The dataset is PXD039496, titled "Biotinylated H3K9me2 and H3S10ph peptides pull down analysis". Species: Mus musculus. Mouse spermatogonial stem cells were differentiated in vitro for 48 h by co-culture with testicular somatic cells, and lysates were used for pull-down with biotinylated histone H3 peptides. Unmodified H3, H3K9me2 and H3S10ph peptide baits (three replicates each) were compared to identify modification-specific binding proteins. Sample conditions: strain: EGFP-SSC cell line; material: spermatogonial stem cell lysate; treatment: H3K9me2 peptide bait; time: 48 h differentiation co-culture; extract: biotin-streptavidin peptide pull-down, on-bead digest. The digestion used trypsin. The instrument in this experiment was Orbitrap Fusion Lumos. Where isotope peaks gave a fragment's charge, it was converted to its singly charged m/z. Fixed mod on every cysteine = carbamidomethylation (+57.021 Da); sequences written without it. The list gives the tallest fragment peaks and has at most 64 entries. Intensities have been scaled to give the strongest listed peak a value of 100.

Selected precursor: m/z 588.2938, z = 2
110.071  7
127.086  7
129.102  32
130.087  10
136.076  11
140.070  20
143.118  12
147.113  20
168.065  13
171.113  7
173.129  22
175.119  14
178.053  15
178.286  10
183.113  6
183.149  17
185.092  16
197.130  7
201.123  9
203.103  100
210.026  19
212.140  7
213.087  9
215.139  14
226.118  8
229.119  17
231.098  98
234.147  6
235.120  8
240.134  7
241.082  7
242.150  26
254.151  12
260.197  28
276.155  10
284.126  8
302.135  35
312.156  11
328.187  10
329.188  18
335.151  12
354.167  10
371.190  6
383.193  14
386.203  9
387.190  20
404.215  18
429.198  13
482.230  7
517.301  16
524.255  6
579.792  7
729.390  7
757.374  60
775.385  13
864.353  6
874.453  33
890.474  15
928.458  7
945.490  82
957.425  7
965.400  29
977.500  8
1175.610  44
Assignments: y1-H2O at 129.10, y1-NH3 at 130.09, int(AV-CO) at 143.12, y1 at 147.11, int(AV) at 171.11, int(VT[Formyl]-CO) at 201.12, a2 at 203.10, b2-H2O at 213.09, int(VT[Formyl]) at 229.12, b2 at 231.10, int(IQ) at 242.15, y2 at 276.16, b3-H2O at 284.13, b3 at 302.14, int(EIQ) at 371.19, b4-H2O at 383.19, y3-H2O at 386.20, y3-NH3 at 387.19, y3 at 404.22, int(EAVT[Formyl]) at 429.20, y4 at 517.30, y6-H2O at 757.37, y6 at 775.39, y7 at 874.45, y8-NH3 at 928.46, y8 at 945.49
Candidates:
- TEAVT[Formyl]EIQEK, probability 0.90
Modifications: formylation on T5
Chemical formula: C49H82N12O21
Monoisotopic mass: 1174.5717 Da
Precursor error: +1.1 ppm
Intensity explained: 59%
Protein: Nucleolar RNA helicase 2 (Ddx21, Q9JIK5)
Location: 759-768
Observed mass: 1174.573 Da